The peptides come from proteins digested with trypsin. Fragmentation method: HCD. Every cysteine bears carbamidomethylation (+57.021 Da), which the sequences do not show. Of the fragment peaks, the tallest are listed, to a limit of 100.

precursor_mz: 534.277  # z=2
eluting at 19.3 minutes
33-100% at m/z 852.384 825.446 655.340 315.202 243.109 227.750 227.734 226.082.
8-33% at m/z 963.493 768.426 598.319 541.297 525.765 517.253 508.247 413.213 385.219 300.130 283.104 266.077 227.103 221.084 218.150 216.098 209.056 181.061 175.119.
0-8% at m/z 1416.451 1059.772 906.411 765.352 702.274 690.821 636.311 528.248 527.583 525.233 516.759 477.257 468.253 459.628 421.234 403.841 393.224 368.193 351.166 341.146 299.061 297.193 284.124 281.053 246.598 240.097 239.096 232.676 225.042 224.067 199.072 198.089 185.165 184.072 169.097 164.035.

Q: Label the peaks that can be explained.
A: y(2) (218.15), y(3) (315.20), y(5) (541.30), y(6) (598.32), y(7) (655.34), y(8) (768.43), y(9) (825.45), y(10)^2 (477.26), b(2) (243.11), b(3) (300.13), b(4) (413.21), y(3)-H2O (297.19), y(10)-H2O^2 (468.25), b(2)-NH3 (226.08), b(3)-NH3 (283.10), a(4) (385.22), precursor-NH3^2 (525.77), int PA (169.10), int PE (227.10), int GPE (284.12), int GGPE (341.15)

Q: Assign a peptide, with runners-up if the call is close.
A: NQGLGGPEPAK
Match probability: 99%
Other possibilities: n/a

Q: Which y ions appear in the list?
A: y2, y3, y5, y6, y7, y8, y9 and y10.

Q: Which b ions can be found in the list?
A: b2, b3 and b4.